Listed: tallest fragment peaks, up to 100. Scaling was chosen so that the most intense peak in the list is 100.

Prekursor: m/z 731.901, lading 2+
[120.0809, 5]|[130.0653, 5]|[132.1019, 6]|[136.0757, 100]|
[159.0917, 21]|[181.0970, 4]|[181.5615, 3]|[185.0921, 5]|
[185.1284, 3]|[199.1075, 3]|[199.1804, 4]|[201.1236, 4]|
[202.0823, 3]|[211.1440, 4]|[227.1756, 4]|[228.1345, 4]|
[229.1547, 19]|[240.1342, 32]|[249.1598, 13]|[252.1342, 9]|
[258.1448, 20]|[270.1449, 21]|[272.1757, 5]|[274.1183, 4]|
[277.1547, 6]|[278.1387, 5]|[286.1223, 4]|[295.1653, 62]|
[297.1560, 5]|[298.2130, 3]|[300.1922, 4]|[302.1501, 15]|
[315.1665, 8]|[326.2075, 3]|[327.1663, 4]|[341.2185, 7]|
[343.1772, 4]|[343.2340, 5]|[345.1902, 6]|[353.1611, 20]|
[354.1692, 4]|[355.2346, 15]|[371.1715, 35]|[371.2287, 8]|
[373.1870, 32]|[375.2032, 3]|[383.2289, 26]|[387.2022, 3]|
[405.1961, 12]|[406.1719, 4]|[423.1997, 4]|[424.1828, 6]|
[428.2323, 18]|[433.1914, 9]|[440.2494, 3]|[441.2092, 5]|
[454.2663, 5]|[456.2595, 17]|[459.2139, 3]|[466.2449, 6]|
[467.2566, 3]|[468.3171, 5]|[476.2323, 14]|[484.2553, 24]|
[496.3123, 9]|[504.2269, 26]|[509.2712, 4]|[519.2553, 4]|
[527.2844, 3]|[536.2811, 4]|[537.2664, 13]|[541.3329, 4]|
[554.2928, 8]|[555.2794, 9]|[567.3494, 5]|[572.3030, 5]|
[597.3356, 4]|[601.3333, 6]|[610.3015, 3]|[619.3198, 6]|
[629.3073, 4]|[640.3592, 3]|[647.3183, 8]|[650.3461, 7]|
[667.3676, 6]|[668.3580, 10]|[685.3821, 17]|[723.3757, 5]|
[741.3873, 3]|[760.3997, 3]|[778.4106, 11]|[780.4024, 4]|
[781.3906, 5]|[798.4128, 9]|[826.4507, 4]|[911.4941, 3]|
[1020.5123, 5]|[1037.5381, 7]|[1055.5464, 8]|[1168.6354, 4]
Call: GSIISNLPSWIYL (99%)
Chemical formula: C70H107N15O19; Theoretical neutral mass: 1461.7868 Da; Intensity explained: 47%; Cleavages seen: 7 of 12; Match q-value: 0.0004; Measured neutral mass: 1461.787 Da; Termini: one end was not made by the enzyme; Order taken from the database: G1-I3, S5-N6, P8-W10
Fragment assignments: 132.1019 is y1 | 295.1653 is y2 | 778.4106 is y6 | 258.1448 is b3 | 371.2287 is b4 | 572.3030 is b6 | 685.3821 is b7 | 1055.5464 is b10 | 1168.6354 is b11 | 277.1547 is y2-18 | 760.3997 is y6-18 | 240.1342 is b3-18 | 440.2494 is b5-18 | 554.2928 is b6-18 | 555.2794 is b6-17 | 668.3580 is b7-17 | 1037.5381 is b10-18 | 343.2340 is a4 | 297.1560 is internal-ISN-18 | 315.1665 is internal-ISN | 353.1611 is internal-PSW-18 | 371.1715 is internal-PSW | 387.2022 is internal-SWI | 484.2553 is internal-LPSW | 647.3183 is internal-PSWIY | 136.0757 is Imm-Y | 159.0917 is Imm-W

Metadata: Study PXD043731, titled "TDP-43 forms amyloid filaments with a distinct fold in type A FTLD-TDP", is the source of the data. Biological source: Homo sapiens. The sample was digested using chymotrypsin. MS2 spectra: HCD, acquired on Orbitrap Eclipse.